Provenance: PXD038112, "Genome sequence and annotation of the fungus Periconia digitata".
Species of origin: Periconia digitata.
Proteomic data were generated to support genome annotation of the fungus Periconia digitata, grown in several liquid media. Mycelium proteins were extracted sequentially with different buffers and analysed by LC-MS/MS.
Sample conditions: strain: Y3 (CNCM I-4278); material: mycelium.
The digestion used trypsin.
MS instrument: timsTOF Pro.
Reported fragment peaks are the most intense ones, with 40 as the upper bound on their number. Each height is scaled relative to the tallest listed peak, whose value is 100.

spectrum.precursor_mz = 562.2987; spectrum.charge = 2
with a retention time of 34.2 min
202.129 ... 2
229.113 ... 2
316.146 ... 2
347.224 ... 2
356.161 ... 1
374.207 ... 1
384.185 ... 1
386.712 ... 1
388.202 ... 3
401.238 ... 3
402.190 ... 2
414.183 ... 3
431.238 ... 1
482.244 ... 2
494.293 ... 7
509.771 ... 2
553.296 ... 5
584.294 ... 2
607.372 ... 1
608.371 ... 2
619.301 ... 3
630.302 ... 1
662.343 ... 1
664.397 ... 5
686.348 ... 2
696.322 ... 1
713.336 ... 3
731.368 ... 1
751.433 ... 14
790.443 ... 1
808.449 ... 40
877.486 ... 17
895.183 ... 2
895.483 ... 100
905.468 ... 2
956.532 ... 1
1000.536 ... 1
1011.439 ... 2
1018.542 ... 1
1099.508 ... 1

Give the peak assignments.
229.113 [b2]; 316.146 [b3]; 347.224 [y3]; 494.293 [y4]; 553.296 [p-H2O 2+]; 607.372 [y5]; 630.302 [b7]; 664.397 [y6]; 751.433 [y7]; 790.443 [y8-H2O]; 808.449 [y8]; 877.486 [y9-H2O]; 895.483 [y9]

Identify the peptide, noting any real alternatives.
DLSGSGIFSLK
Match confidence: very strong, 99%